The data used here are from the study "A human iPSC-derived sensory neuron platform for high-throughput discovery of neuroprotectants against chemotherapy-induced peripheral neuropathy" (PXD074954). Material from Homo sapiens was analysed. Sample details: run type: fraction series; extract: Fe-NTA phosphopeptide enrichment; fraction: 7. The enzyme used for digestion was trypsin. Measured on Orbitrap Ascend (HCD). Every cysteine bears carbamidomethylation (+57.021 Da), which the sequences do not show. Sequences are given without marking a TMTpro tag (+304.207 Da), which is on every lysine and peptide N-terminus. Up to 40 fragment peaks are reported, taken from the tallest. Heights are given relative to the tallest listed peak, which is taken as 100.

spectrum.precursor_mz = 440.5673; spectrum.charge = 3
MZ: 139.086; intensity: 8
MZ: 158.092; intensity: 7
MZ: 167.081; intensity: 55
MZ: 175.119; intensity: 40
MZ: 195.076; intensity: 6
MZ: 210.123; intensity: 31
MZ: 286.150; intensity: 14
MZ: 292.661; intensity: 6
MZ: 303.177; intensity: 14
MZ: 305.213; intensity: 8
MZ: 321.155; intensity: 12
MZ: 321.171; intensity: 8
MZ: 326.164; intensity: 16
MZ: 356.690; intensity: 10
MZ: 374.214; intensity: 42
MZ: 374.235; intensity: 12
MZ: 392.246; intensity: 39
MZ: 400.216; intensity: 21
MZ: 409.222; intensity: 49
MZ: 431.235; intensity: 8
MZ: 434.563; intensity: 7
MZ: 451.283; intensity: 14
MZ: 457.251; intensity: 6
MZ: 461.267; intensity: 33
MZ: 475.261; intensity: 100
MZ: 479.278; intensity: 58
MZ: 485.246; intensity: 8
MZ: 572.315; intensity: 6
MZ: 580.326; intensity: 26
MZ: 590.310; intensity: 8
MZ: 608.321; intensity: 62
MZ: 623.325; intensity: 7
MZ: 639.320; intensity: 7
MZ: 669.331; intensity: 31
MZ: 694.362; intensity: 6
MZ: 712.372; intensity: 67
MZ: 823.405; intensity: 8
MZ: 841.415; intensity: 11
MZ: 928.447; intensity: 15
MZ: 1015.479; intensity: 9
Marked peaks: 139.086 int(S(-h2o)P-CO), 158.092 y1-NH3, 167.081 int(S(-h2o)P), 175.119 y1, 286.150 y2-NH3, 303.177 y2, 305.213 intact tag, 321.171 y6(2+), 356.690 y7(2+), 374.214 y3, 392.246 b1, 434.563 precursor-H2O(3+), 451.283 a2, 457.251 y4-H2O, 461.267 b2-H2O, 475.261 y4, 479.278 b2, 572.315 y5, 580.326 a3, 590.310 b3-H2O, 608.321 b3, 623.325 y6-H2O, 694.362 y7-H2O, 712.372 y7, 823.405 y8-H2O, 841.415 y8, 928.447 y9
Ranked matches:
- SSEAS(-h2o)PTAQR (prob. 90%)
Modifications: dehydration on S5
Calculated monoisotopic mass: 1318.6802 Da
Backbone bonds with an ion: 9 of 9
Neutral mass: 1318.680 Da
Order taken from the database: none